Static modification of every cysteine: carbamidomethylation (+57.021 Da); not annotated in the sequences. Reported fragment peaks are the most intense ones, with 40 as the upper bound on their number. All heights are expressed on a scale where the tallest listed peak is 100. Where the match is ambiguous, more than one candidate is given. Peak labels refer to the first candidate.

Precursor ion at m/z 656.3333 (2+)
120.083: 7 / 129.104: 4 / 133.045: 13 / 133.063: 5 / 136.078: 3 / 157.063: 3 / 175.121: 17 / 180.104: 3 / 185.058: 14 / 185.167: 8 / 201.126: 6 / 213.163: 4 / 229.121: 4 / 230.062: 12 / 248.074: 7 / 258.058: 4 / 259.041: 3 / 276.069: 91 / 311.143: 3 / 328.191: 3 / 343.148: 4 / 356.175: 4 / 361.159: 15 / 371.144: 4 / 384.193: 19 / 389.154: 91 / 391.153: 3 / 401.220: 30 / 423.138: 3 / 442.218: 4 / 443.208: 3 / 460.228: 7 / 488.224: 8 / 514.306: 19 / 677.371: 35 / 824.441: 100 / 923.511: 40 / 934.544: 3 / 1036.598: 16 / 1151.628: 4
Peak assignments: 175.121 = y1 | 401.220 = y3 | 514.306 = y4 | 677.371 = y5 | 824.441 = y6 | 923.511 = y7 | 1036.598 = y8 | 1151.628 = y9 | 276.069 = b2 | 389.154 = b3 | 488.224 = b4 | 384.193 = y3-NH3 | 258.058 = b2-H2O | 371.144 = b3-H2O | 133.045 = a1 | 248.074 = a2 | 361.159 = a3 | 460.228 = a4 | 185.167 = internal LV-CO | 201.126 = internal DL-CO | 213.163 = internal LV | 229.121 = internal DL | 311.143 = internal FY | 328.191 = internal DLV | 120.083 = imm F | 136.078 = imm Y
Top hit: CDLVFYLPER - almost certain, 99%
Modifications: only the fixed ones; Elemental formula: C60H90N14O17S; Mass error: +14.6 ppm; Bonds covered: 8 of 9; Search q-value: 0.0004; Observed mass: 1310.652 Da

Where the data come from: Digestion protease: trypsin. For these measurements the instrument was Q Exactive HF-X and fragmentation was done by HCD.